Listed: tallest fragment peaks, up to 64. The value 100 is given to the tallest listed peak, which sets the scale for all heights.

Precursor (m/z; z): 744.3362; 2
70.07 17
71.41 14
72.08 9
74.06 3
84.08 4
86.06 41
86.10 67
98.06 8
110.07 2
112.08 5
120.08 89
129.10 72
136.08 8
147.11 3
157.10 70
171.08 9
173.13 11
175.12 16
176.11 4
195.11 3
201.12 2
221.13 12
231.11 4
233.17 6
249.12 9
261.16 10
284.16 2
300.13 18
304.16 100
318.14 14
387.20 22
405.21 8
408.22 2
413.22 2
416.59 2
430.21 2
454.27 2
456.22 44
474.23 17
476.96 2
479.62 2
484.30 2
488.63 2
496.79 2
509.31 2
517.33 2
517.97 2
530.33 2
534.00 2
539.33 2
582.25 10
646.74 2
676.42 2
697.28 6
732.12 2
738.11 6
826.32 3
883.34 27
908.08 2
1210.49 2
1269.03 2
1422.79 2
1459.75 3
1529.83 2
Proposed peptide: (carb)-IFTSIGEDYDER
Certainty: 0.70
Other contenders: none
Annotation: 175.12 [y1], 582.25 [y4], 697.28 [y5], 826.32 [y6], 883.34 [y7], 157.10 [b1], 304.16 [b2], 405.21 [b3], 387.20 [b3-18], 474.23 [b4-18], 129.10 [a1], 173.13 [internal SI-28], 201.12 [internal SI], 221.13 [internal FT-28], 231.11 [internal FT-18], 249.12 [internal FT], 74.06 [imm(T)], 86.10 [imm(L/I)], 120.08 [imm(F)], 136.08 [imm(Y)]

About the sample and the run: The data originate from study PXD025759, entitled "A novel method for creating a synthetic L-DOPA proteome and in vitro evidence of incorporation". Derived from Homo sapiens. Sample conditions: strain: SH-SY5Y; material: cell lysate tryptic digest (pooled, untreated cells); treatment: tyrosinase conversion; dose: tyrosinase:peptide 10:1. Proteolysis: trypsin. The measurements were made on Q Exactive.